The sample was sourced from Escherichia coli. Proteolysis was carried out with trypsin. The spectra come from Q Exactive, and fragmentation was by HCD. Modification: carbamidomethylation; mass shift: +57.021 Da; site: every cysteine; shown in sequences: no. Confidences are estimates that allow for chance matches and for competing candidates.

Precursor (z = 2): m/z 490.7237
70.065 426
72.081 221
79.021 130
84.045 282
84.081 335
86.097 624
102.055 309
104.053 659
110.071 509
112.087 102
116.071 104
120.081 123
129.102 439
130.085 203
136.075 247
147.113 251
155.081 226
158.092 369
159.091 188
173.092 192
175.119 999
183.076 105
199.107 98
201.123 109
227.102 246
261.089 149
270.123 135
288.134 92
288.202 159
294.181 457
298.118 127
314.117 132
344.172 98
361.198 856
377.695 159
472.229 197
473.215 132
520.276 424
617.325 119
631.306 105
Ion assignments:
* 147.11 = y1
* 294.18 = y2
* 520.28 = y4
* 129.10 = y1-H2O
* 130.09 = y1-NH3
* 631.31 = y5-H2O
* 183.08 = b2-H2O
* 314.12 = b3-H2O
* 102.06 = a1
* 173.09 = a2
* 70.07 = immonium P
* 84.05 = immonium E-H2O
* 84.08 = immonium K-NH3
* 104.05 = immonium M
* 120.08 = immonium F
Peptide: EAMEPEFK - 90%
PTMs: none | Calculated mass: 979.4321 Da | Mass error: +0.8 ppm | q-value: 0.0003 | From protein: Serine hydroxymethyltransferase (glyA, Q8XA55) | Position in protein: 278-285 | Order not shown by the fragments: E1-E4, P5-E6